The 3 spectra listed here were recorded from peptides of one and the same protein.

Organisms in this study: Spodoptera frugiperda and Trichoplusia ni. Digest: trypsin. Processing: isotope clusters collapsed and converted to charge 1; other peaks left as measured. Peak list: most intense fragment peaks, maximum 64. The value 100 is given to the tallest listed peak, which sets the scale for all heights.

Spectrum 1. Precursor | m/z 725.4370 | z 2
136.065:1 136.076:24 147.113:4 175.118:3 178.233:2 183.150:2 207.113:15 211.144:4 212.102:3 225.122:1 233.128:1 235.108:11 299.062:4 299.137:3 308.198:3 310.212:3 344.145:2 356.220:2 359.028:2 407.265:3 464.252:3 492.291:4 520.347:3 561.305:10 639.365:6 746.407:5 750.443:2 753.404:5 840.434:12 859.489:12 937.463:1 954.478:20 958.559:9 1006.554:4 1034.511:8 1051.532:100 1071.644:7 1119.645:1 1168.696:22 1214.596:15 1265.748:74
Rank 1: LAPPLVITEQQIK
Confidence: confident, 99%
Peak annotations:
136.065 1 ?
136.076 24 ?
147.113 4 y1
175.118 3 ?
178.233 2 ?
183.150 2 ?
207.113 15 ?
211.144 4 ?
212.102 3 ?
225.122 1 ?
233.128 1 ?
235.108 11 ?
299.062 4 ?
299.137 3 ?
308.198 3 internal PPL
310.212 3 internal PLV
344.145 2 ?
356.220 2 ?
359.028 2 ?
407.265 3 internal PPLV
464.252 3 ?
492.291 4 ?
520.347 3 internal PPLVI
561.305 10 ?
639.365 6 ?
746.407 5 y6
750.443 2 ?
753.404 5 ?
840.434 12 ?
859.489 12 y7
937.463 1 ?
954.478 20 ?
958.559 9 y8
1006.554 4 ?
1034.511 8 ?
1051.532 100 ?
1071.644 7 y9
1119.645 1 ?
1168.696 22 y10
1214.596 15 ?
1265.748 74 y11

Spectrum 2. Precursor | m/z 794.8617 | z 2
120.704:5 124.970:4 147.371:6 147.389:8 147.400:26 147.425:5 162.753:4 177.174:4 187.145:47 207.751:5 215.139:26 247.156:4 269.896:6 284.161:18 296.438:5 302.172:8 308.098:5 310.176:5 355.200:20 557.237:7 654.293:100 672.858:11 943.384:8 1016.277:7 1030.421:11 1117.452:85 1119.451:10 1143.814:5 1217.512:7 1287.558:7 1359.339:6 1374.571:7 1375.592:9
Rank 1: TLSAVSSSSDPSC[+57.0215]YK
Confidence: confident, 99%
Peak annotations:
120.704 5 ?
124.970 4 ?
147.371 6 ?
147.389 8 ?
147.400 26 ?
147.425 5 ?
162.753 4 ?
177.174 4 ?
187.145 47 a2
207.751 5 ?
215.139 26 b2
247.156 4 ?
269.896 6 ?
284.161 18 b3-H2O
296.438 5 ?
302.172 8 b3
308.098 5 ?
310.176 5 y2
355.200 20 b4-H2O
557.237 7 y4
654.293 100 y5
672.858 11 ?
943.384 8 y8
1016.277 7 ?
1030.421 11 y9
1117.452 85 y10
1119.451 10 ?
1143.814 5 ?
1217.512 7 ?
1287.558 7 y12
1359.339 6 ?
1374.571 7 y13
1375.592 9 ?

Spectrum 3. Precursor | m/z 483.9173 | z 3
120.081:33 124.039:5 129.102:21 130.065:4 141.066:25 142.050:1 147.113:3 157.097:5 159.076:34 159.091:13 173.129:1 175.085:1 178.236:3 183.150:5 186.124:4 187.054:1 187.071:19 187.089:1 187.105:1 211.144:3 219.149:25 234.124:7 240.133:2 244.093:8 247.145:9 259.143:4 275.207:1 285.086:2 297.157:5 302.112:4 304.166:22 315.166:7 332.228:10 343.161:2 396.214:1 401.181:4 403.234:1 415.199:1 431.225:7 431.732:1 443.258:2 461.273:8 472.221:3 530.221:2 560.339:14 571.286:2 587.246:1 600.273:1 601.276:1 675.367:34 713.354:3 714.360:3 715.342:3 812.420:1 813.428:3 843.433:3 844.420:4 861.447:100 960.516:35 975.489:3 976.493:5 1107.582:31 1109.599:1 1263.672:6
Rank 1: GEGVFVWDVEGKK
Confidence: confident, 99%
Peak annotations:
120.081 33 Imm-F
124.039 5 ?
129.102 21 y1-H2O
130.065 4 ?
141.066 25 ?
142.050 1 ?
147.113 3 y1
157.097 5 internal GV
159.076 34 a2
159.091 13 Imm-W
173.129 1 ?
175.085 1 ?
178.236 3 ?
183.150 5 ?
186.124 4 internal GK
187.054 1 ?
187.071 19 b2
187.089 1 ?
187.105 1 ?
211.144 3 ?
219.149 25 internal VF-CO
234.124 7 ?
240.133 2 ?
244.093 8 b3
247.145 9 internal VF
259.143 4 ?
275.207 1 y2
285.086 2 ?
297.157 5 ?
302.112 4 internal WD
304.166 22 internal GVF
315.166 7 a4
332.228 10 y3
343.161 2 b4
396.214 1 ?
401.181 4 internal VWD
403.234 1 internal GVFV
415.199 1 ?
431.225 7 y7^2
431.732 1 ?
443.258 2 y4-H2O
461.273 8 y4
472.221 3 b5-H2O
530.221 2 internal WDVE
560.339 14 y5
571.286 2 b6-H2O
587.246 1 ?
600.273 1 ?
601.276 1 ?
675.367 34 y6
713.354 3 ?
714.360 3 ?
715.342 3 ?
812.420 1 ?
813.428 3 ?
843.433 3 y7-H2O
844.420 4 y7-NH3
861.447 100 y7
960.516 35 y8
975.489 3 ?
976.493 5 ?
1107.582 31 y9
1109.599 1 ?
1263.672 6 y11

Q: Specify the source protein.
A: Ornithine aminotransferase (LOC113501941, A0A7E5WEH0, Trichoplusia ni).

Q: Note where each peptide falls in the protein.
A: GEGVFVWDVEGKK (34-46), TLSAVSSSSDPSCYK (150-164), LAPPLVITEQQIK (381-393).

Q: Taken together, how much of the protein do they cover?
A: Of 408 residues, they cover 41 (10%).